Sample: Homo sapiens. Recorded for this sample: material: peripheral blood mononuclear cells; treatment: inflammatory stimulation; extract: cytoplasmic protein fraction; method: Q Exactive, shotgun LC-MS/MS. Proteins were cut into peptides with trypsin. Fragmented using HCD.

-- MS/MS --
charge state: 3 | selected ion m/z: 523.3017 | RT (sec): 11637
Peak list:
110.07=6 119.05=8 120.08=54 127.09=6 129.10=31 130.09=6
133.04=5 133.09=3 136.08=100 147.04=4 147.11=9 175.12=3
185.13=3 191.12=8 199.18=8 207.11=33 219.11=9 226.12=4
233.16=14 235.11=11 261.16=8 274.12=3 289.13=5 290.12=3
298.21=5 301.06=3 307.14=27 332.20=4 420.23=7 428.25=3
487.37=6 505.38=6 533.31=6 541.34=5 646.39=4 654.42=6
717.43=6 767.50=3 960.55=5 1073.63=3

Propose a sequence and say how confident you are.
YAFLLDKALLIC[+57.0215]K
Estimated confidence: 99%

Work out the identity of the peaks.
136.08 is immonium Y, 120.08 is immonium F, 207.11 is a2, 129.10 is y1-H2O, 307.14 is y2, 233.16 is internal FL-CO, 235.11 is b2, 219.11 is internal AF, 147.11 is y1, 191.12 is internal AF-CO, 261.16 is internal FL, 420.23 is y3, 130.09 is y1-NH3, 533.31 is y4, 717.43 is y6, 298.21 is internal ALL, 133.04 is immonium C(cam), 960.55 is y8, 289.13 is y2-H2O, 646.39 is y5, 332.20 is internal AFL, 428.25 is internal LDKA, 274.12 is internal IC[+57.0215], 1073.63 is y9, 185.13 is internal AL, 290.12 is y2-NH3

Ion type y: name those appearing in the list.
y1, y2, y3, y4, y5, y6, y8 and y9.